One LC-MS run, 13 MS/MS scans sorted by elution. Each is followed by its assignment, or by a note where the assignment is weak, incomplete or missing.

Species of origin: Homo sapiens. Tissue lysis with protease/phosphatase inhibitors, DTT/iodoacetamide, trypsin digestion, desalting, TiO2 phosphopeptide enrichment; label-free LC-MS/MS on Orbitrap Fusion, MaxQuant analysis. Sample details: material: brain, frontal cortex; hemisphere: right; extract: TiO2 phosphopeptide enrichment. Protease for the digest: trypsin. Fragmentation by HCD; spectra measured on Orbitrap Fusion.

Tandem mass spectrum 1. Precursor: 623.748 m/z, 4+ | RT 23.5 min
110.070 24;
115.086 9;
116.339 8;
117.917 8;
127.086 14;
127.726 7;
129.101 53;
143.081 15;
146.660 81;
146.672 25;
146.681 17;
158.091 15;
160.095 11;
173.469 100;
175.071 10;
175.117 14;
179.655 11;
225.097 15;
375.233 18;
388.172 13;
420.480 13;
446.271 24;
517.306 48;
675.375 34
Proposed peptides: unassigned
Observed mass: 2490.963 Da

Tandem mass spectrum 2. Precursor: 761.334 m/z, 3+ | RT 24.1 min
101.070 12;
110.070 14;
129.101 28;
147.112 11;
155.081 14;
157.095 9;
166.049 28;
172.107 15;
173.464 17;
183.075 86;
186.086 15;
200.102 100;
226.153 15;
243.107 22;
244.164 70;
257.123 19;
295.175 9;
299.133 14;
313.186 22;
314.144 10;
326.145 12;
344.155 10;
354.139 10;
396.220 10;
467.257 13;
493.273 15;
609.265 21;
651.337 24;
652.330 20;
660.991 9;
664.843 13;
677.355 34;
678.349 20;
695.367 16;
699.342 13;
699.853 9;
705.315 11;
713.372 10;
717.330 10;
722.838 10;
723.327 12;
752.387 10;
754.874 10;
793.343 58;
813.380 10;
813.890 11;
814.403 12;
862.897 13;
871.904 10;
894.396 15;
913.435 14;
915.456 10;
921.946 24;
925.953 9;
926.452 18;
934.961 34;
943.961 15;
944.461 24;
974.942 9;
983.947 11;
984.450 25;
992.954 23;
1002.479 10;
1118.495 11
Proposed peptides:
#1 AQGGQTQS[+79.9663]PTKSHTPSPTS[+79.9663]PK (probable)
#2 AQGGQT[+79.9663]QSPTKSHTPSPTS[+79.9663]PK (unlikely)
The doubt is over which residue is modified.
Molecular formula: C88H146N28O39P2 | Protein's organism: Homo sapiens | Observed mass: 2280.980 Da | Order taken from the database: A1-Q2, Q5-S8, P9-K11, S12-H13, P15-S16, P17-S19
Ions assigned for the leading candidate: 200.102 -> b2 | 183.075 -> b2-NH3 | 244.164 -> y2 | 793.343 -> y7 | 129.101 -> y1-H2O | 992.954 -> y19-H3PO4^2 | 313.186 -> y3-H3PO4 | 243.107 -> internal-QGG | 609.265 -> y5 | 257.123 -> b3 | 695.367 -> y7-H3PO4 | 226.153 -> y2-H2O | 172.107 -> a2 | 186.086 -> internal-QG | 894.396 -> y8 | 110.070 -> imm(H) | 101.070 -> imm(Q) | 326.145 -> internal-SHT | 1118.495 -> y10 | 147.112 -> y1 | 871.904 -> y16-H3PO4^2 | 344.155 -> internal-GGQT | 722.838 -> y13^2 | 314.144 -> b4 | 157.095 -> y3-H3PO4^2

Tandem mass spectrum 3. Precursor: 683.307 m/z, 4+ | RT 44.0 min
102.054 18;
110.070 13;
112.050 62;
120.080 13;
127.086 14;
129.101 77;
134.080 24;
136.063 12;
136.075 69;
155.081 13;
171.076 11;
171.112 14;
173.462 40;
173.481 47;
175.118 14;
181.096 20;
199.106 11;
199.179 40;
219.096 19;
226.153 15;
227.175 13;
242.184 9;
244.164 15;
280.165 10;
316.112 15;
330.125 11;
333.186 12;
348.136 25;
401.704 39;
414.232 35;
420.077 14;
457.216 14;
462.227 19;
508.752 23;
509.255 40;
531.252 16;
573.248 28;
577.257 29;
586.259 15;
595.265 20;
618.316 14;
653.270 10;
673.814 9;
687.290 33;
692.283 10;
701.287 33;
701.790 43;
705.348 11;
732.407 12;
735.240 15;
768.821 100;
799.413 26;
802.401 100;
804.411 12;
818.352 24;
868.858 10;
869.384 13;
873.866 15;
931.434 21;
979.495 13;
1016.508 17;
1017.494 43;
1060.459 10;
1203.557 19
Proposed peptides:
#1 LLKEGEEPTVYS[+79.9663]DEEEPKDESAR (confident)
Molecular formula: C112H177N28O49P | Protein's organism: Homo sapiens | Observed mass: 2729.199 Da | Order taken from the database: K3-E7, P8-D13, S21-A22
Ions assigned: 768.821 -> y13-H3PO4^2 | 802.401 -> y7 | 136.075 -> imm(Y) | 199.179 -> a2 | 401.704 -> y7^2 | 687.290 -> y12-H3PO4^2 | 577.257 -> y5 | 799.413 -> b7 | 818.352 -> y14-H3PO4^2 | 931.434 -> y8 | 595.265 -> y10^2 | 462.227 -> y4 | 102.054 -> imm(E) | 316.112 -> internal-EGE | 586.259 -> y10-H2O^2 | 175.118 -> y1 | 457.216 -> y8-H2O^2 | 227.175 -> b2 | 979.495 -> b9-H2O | 333.186 -> y3 | 705.348 -> y6

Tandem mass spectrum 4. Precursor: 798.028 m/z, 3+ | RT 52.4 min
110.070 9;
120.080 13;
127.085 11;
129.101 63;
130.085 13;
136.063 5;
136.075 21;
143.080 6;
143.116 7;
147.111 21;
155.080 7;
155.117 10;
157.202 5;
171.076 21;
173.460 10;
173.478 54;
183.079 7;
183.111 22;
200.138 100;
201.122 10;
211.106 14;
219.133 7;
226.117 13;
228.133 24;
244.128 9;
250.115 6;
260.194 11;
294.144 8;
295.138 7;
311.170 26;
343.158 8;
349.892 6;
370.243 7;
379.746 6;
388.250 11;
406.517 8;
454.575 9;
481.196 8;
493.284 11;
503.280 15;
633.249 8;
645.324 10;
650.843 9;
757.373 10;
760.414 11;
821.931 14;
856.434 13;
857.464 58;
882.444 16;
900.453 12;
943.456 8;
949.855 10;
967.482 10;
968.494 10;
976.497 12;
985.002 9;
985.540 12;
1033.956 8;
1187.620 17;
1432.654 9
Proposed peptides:
#1 NLT[+79.9663]SSS[+79.9663]LNDISDKPEKDQLK (possible)
#2 NLTSS[+79.9663]S[+79.9663]LNDISDKPEKDQLK (unlikely)
#3 NLTS[+79.9663]SS[+79.9663]LNDISDKPEKDQLK (unlikely)
#4 NLT[+79.9663]S[+79.9663]SSLNDISDKPEKDQLK (unlikely)
The doubt is over which residue is modified.
Protein's organism: Homo sapiens | Observed mass: 2391.062 Da
Ions assigned for the leading candidate: 200.138 -> a2 | 129.101 -> y1-H2O | 857.464 -> y7 | 311.170 -> b3-H3PO4 | 228.133 -> b2 | 147.111 -> y1 | 1187.620 -> y10 | 503.280 -> y4 | 821.931 -> y14^2 | 211.106 -> b2-NH3 | 130.085 -> y1-NH3 | 856.434 -> y15-H3PO4^2 | 388.250 -> y3 | 760.414 -> y6 | 493.284 -> y8^2 | 260.194 -> y2 | 650.843 -> y11^2 | 343.158 -> internal-LND | 370.243 -> y3-H2O

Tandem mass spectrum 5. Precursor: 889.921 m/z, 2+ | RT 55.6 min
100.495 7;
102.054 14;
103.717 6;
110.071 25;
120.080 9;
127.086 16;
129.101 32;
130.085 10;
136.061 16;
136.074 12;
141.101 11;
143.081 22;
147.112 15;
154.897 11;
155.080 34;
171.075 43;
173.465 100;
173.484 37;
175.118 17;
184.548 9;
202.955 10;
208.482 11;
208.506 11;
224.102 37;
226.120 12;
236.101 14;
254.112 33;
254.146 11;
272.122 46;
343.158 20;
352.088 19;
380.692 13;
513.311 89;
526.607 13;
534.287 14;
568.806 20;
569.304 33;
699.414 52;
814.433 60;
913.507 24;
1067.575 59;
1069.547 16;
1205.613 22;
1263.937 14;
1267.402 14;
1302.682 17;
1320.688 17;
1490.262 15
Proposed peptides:
#1 TSTAPSS[+79.9663]PGVDSVPLQR (possible)
#2 TS[+79.9663]TAPSSPGVDSVPLQR (unlikely)
#3 T[+79.9663]STAPSSPGVDSVPLQR (unlikely)
#4 TST[+79.9663]APSSPGVDSVPLQR (unlikely)
The doubt is over which residue is modified.
Protein's organism: Homo sapiens | Observed mass: 1777.827 Da
Ions assigned for the leading candidate: 513.311 -> y4 | 814.433 -> y7 | 1067.575 -> y10 | 699.414 -> y6 | 272.122 -> b3-H2O | 171.075 -> b2-H2O | 913.507 -> y8 | 343.158 -> b4-H2O | 568.806 -> y11-H3PO4^2 | 352.088 -> internal-PSS[+79.9663] | 1320.688 -> y13-H3PO4 | 175.118 -> y1 | 534.287 -> y10^2 | 254.146 -> internal-PGV

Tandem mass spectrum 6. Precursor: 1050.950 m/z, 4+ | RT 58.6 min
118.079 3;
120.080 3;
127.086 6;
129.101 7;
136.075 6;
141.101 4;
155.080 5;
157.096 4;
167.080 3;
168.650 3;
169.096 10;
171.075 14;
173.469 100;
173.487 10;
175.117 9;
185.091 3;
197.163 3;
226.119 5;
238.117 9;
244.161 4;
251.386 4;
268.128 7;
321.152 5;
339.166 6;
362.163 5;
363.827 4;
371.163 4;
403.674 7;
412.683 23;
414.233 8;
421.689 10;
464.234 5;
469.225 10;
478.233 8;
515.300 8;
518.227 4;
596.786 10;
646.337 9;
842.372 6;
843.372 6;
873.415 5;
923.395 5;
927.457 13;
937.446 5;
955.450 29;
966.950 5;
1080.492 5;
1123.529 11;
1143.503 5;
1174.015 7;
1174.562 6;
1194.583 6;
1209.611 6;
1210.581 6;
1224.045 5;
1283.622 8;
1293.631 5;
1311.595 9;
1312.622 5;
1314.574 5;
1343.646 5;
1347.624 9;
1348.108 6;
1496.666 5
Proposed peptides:
#1 SRGEHSSTLPAST[+79.9663]PSYTSGTSPTSLSSLEEDSDSS[+79.9663]PSRR (unlikely)
#2 SRGEHSSTLPASTPS[+79.9663]YTSGTSPTSLSSLEEDSDSS[+79.9663]PSRR (unlikely)
The doubt is over which residue is modified.
Observed mass: 4199.771 Da
Ions assigned for the leading candidate: 955.450 -> b9 | 412.683 -> b8-H2O^2 | 927.457 -> a9 | 1123.529 -> b11 | 596.786 -> b12-H2O^2 | 421.689 -> b8^2 | 469.225 -> b9-H2O^2 | 175.117 -> y1 | 478.233 -> b9^2 | 515.300 -> y4 | 136.075 -> imm(Y) | 843.372 -> b8 isotope | 842.372 -> b8 | 1210.581 -> b12 | 1293.631 -> b13-H3PO4 | 362.163 -> b7-H2O^2 | 873.415 -> y8-H3PO4 | 937.446 -> b9-H2O | 371.163 -> b7^2

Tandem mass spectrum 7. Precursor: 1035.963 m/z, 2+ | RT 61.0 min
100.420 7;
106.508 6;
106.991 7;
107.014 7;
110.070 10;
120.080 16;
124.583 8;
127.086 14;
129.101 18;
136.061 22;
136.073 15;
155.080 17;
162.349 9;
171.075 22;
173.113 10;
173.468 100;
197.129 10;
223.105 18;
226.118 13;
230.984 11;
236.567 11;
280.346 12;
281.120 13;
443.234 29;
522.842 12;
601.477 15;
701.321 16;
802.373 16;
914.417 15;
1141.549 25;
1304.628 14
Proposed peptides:
#1 SYLGPGSTS[+79.9663]PLETSGNPNGR (possible)
#2 SYLGPGS[+79.9663]TSPLETSGNPNGR (unlikely)
#3 S[+79.9663]YLGPGSTSPLETSGNPNGR (unlikely)
The doubt is over which residue is modified.
Observed mass: 2069.911 Da
Ions assigned for the leading candidate: 443.234 -> y4 | 1141.549 -> y11 | 223.105 -> a2 | 701.321 -> y7 | 802.373 -> y8 | 136.073 -> imm(Y)

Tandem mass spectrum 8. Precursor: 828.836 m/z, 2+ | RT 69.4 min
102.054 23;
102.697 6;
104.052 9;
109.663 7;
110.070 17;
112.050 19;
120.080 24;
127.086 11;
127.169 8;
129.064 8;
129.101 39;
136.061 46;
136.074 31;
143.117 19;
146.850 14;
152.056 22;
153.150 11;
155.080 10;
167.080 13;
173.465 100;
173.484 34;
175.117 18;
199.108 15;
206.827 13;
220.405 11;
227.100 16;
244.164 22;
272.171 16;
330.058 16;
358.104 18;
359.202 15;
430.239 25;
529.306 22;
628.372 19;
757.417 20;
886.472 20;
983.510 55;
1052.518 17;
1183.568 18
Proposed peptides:
#1 EMDMS[+79.9663]PEEVVASPR (confident)
Molecular formula: C64H106N17O28PS2 | Protein's organism: Homo sapiens | Observed mass: 1655.657 Da | Order taken from the database: E1-S5
Ions assigned: 983.510 -> y9 | 430.239 -> y4 | 102.054 -> a1 | 529.306 -> y5 | 757.417 -> y7 | 886.472 -> y8 | 628.372 -> y6 | 175.117 -> y1 | 1183.568 -> y11-H3PO4 | 358.104 -> b3-H2O | 1052.518 -> y10-H3PO4 | 272.171 -> y2 | 359.202 -> y3 | 104.052 -> imm(M)

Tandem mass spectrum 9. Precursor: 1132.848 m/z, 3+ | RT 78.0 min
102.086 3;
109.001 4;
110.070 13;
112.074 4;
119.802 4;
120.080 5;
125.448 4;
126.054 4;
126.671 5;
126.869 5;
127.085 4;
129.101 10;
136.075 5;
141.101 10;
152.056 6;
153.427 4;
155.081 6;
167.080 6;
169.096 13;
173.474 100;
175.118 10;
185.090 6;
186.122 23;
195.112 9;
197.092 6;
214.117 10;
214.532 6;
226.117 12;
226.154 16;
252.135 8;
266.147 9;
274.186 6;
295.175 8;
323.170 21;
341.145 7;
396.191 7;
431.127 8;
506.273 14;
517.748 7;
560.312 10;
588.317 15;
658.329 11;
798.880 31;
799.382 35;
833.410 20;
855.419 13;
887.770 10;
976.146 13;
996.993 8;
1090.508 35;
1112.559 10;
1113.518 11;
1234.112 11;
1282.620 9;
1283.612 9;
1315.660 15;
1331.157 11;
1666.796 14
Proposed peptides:
#1 NVGNNSFNDIMEANLPS[+79.9663]PSPKPTPSSDMTVR (possible)
#2 NVGNNSFNDIMEANLPSPS[+79.9663]PKPTPSSDMTVR (possible)
The doubt is over which residue is modified.
Protein's organism: Homo sapiens | Observed mass: 3395.522 Da
Ions assigned for the leading candidate: 1090.508 -> y10 | 186.122 -> a2 | 833.410 -> y16-H3PO4^2 | 1315.660 -> y12 | 506.273 -> y4 | 658.329 -> y12^2 | 175.118 -> y1 | 214.117 -> b2 | 1283.612 -> y24-H3PO4^2 | 197.092 -> b2-NH3 | 274.186 -> y2 | 120.080 -> imm(F)

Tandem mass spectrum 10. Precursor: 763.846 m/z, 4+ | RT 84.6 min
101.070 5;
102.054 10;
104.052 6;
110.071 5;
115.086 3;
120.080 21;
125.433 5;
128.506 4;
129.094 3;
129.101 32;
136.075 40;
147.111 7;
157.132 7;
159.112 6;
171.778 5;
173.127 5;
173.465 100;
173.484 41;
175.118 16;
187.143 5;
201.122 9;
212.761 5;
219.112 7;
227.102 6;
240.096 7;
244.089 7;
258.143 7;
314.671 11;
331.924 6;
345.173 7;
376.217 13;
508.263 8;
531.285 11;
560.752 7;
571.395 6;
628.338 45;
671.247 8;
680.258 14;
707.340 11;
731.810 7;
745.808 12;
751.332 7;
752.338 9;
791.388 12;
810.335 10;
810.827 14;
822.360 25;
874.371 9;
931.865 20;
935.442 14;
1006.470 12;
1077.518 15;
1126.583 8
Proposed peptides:
#1 KSEPSS[+79.9663]PDHGSSTIEQDLAALDAEMTQK (possible)
#2 KSEPS[+79.9663]SPDHGSSTIEQDLAALDAEMTQK (unlikely)
#3 KSEPSSPDHGSS[+79.9663]TIEQDLAALDAEMTQK (unlikely)
#4 KSEPSSPDHGS[+79.9663]STIEQDLAALDAEMTQK (unlikely)
The doubt is over which residue is modified.
Protein's organism: Homo sapiens | Observed mass: 3051.355 Da
Ions assigned for the leading candidate: 129.101 -> y1-H2O | 822.360 -> y7 | 931.865 -> b17^2 | 1077.518 -> y10 | 680.258 -> b13-H2O^2 | 935.442 -> y8 | 376.217 -> y3 | 1006.470 -> y9 | 745.808 -> b14^2 | 707.340 -> y6 | 102.054 -> imm(E) | 810.335 -> b15^2 | 874.371 -> b16^2 | 258.143 -> y2-NH3 | 147.111 -> y1 | 345.173 -> b3 | 731.810 -> y27^4 | 104.052 -> imm(M) | 110.071 -> imm(H) | 101.070 -> imm(Q)

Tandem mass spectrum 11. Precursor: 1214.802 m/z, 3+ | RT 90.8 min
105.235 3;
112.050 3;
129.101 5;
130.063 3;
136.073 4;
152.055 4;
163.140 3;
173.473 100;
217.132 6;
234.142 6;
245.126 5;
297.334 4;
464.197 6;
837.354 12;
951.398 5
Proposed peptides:
#1 GQPYATEWSDDESGNPFGGS[+79.9663]ETNGGANPFEDDSK (unlikely)
#2 GQPYATEWS[+79.9663]DDESGNPFGGSETNGGANPFEDDSK (unlikely)
#3 GQPYATEWSDDES[+79.9663]GNPFGGSETNGGANPFEDDSK (unlikely)
#4 GQPYATEWSDDESGNPFGGSET[+79.9663]NGGANPFEDDSK (unlikely)
The doubt is over which residue is modified.
Observed mass: 3641.384 Da
Ions assigned for the leading candidate: 837.354 -> y7 | 464.197 -> y4 | 234.142 -> y2 | 129.101 -> y1-H2O | 951.398 -> y8 | 136.073 -> imm(Y)

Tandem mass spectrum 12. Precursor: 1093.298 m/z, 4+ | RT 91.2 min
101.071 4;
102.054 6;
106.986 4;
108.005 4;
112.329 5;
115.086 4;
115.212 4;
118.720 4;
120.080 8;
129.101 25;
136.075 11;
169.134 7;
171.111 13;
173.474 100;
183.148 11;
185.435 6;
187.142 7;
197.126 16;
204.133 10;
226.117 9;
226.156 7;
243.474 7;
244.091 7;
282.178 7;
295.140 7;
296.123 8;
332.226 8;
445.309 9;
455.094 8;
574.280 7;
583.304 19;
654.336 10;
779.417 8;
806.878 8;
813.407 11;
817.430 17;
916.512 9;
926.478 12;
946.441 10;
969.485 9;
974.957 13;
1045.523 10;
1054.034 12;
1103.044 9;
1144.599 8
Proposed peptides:
#1 IGSDPLAYEPKEDLPVITIDPASPQS[+79.9663]PESVDLVNEELKGK (likely)
#2 IGSDPLAYEPKEDLPVITIDPASPQSPES[+79.9663]VDLVNEELKGK (unlikely)
#3 IGSDPLAYEPKEDLPVITIDPAS[+79.9663]PQSPESVDLVNEELKGK (unlikely)
The doubt is over which residue is modified.
Protein's organism: Homo sapiens | Observed mass: 4369.163 Da
Ions assigned for the leading candidate: 129.101 -> y1-H2O | 583.304 -> b6 | 817.430 -> y7 | 974.957 -> y17^2 | 171.111 -> b2 | 813.407 -> b15^2 | 136.075 -> imm(Y) | 654.336 -> b7 | 204.133 -> y2 | 946.441 -> b9 | 969.485 -> y18-H3PO4^2 | 445.309 -> y4 | 916.512 -> y8 | 1144.599 -> y10 | 332.226 -> y3 | 574.280 -> internal-PLAYE | 282.178 -> internal-PLA | 102.054 -> imm(E) | 101.071 -> imm(Q)

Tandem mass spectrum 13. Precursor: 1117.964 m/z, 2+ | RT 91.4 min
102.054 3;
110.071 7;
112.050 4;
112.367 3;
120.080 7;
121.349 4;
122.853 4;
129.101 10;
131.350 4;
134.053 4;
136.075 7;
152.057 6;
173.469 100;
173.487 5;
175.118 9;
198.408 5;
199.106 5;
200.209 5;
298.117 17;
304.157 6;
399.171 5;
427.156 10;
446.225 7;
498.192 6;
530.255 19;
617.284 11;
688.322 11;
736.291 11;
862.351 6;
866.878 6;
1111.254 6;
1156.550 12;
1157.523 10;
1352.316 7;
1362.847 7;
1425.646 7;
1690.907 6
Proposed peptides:
#1 [-17.0265]-QWEAGSAGAAS[+79.9663]PEELASPEER (likely)
#2 [-17.0265]-QWEAGS[+79.9663]AGAASPEELASPEER (unlikely)
The doubt is over which residue is modified.
Protein's organism: Homo sapiens | Observed mass: 2233.913 Da
Ions assigned for the leading candidate: 530.255 -> y4 | 298.117 -> b2 | 1156.550 -> y10 | 688.322 -> y6 | 617.284 -> y5 | 427.156 -> b3 | 175.118 -> y1 | 304.157 -> y2 | 498.192 -> b4 | 399.171 -> a3 | 102.054 -> imm(E)